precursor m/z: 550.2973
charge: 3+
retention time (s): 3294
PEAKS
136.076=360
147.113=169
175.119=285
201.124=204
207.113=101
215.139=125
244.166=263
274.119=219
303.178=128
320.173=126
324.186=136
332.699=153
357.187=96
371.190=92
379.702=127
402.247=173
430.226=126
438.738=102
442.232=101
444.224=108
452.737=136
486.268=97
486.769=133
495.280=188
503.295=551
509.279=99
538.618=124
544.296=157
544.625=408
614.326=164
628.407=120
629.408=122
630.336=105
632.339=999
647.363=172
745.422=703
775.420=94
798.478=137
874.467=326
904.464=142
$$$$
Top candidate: YRKAQQELETVQR - 99%
Modifications: none
Precursor error: +0.5 ppm
Bond coverage: 9 of 12
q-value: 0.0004
Explained peaks:
- 136.076: immonium Y
- 175.119: y1
- 201.124: internal TV
- 303.178: y2
- 320.173: b2
- 324.186: b5(2+)
- 379.702: b6-NH3(2+)
- 402.247: y3
- 444.224: b7-NH3(2+)
- 452.737: b7(2+)
- 486.268: y4-NH3
- 503.295: y4
- 509.279: b8(2+)
- 544.296: p-H2O(3+)
- 544.625: p-NH3(3+)
- 614.326: y5-H2O
- 630.336: b5-NH3
- 632.339: y5
- 647.363: b5
- 745.422: y6
- 775.420: b6
- 874.467: y7
- 904.464: b7

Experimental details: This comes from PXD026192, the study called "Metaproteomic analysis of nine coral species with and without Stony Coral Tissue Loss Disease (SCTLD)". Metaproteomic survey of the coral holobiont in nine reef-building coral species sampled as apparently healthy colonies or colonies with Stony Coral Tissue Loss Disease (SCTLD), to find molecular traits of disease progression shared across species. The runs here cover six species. The sample: organism: Pseudodiploria strigosa; material: coral nubbin (tissue with skeleton). Proteins were proteolysed with trypsin. The measurements were made on Orbitrap Fusion Lumos.